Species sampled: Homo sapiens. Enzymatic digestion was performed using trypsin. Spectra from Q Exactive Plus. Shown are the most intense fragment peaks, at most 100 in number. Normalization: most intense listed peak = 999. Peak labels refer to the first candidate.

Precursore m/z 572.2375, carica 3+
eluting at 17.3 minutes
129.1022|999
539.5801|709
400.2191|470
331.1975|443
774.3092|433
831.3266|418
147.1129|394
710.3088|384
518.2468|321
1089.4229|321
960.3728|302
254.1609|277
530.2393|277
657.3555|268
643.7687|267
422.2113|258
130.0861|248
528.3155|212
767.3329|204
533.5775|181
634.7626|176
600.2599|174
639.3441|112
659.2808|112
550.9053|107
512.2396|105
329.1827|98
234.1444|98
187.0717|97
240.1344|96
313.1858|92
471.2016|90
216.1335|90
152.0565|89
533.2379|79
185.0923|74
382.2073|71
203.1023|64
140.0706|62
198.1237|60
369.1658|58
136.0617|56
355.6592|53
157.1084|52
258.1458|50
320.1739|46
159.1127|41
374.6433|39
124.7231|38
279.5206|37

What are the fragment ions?
147.1129 y1
234.1444 y2
331.1975 y3
471.2016 y8²⁺
254.1609 b2
530.2393 b4
659.2808 b5
774.3092 b6
831.3266 b7
960.3728 b8
1089.4229 b9
129.1022 y1-H2O
130.0861 y1-NH3
216.1335 y2-H2O
313.1858 y3-H2O
400.2191 y4-H3PO4
528.3155 y5-H3PO4
657.3555 y6-H3PO4
329.1827 y6-H3PO4²⁺
369.1658 y6-H2O²⁺
422.2113 y8-H3PO4²⁺
710.3088 b6-CH4SO
767.3329 b7-CH4SO
643.7687 b11-H3PO4²⁺
539.5801 p-H3PO4³⁺
550.9053 p-CH4SO³⁺
185.0923 internal PS
187.0717 internal GE
240.1344 internal EK-H2O
258.1458 internal EK

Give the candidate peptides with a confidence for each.
1. RPM(+15.99)EEDGEEKS(+79.97)PSK - 0.99

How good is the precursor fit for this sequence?
Computed m/z 572.2378, giving -0.6 ppm error.